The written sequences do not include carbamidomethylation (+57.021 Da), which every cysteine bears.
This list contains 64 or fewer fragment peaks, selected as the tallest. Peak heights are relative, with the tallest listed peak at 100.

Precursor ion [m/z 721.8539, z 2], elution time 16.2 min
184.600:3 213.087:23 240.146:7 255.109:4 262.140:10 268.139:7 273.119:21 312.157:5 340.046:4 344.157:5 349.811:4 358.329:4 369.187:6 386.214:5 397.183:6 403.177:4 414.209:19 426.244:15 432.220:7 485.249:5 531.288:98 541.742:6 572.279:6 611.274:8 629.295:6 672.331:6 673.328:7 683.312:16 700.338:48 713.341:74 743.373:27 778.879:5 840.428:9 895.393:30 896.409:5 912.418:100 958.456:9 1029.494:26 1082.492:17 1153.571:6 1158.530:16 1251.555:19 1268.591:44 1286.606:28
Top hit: RQEASQPDVAADR
Chance of being right: 99%
Formula: C57H95N21O23
Theoretical neutral mass: 1441.6910 Da
Explained intensity: 84%
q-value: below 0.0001
Source protein: Uncharacterized protein (LMXM_08_29_1000, E9ALX2)
Residues: 460-472
Precursor neutral mass: 1441.693 Da
Fragment ions:
184.600 3 ?
213.087 23 int PD
240.146 7 ?
255.109 4 ?
262.140 10 ?
268.139 7 b2-17
273.119 21 y2-17
312.157 5 int PDV
340.046 4 ?
344.157 5 y3-17
349.811 4 ?
358.329 4 ?
369.187 6 ?
386.214 5 a3
397.183 6 b3-17
403.177 4 ?
414.209 19 b3
426.244 15 ?
432.220 7 y4
485.249 5 b4
531.288 98 y5
541.742 6 ?
572.279 6 b5
611.274 8 ?
629.295 6 y6-17
672.331 6 ?
673.328 7 ?
683.312 16 b6-17
700.338 48 b6
713.341 74 parent-17^2
743.373 27 y7
778.879 5 ?
840.428 9 ?
895.393 30 b8-17
896.409 5 ?
912.418 100 b8
958.456 9 y9
1029.494 26 y10
1082.492 17 ?
1153.571 6 b11
1158.530 16 y11
1251.555 19 b12-17
1268.591 44 b12
1286.606 28 y12

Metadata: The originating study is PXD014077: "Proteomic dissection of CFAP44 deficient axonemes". Derived from Leishmania mexicana MHOM/GT/2001/U1103. Digestion of the proteins employed trypsin. Recorded with HCD fragmentation (instrument: Q Exactive).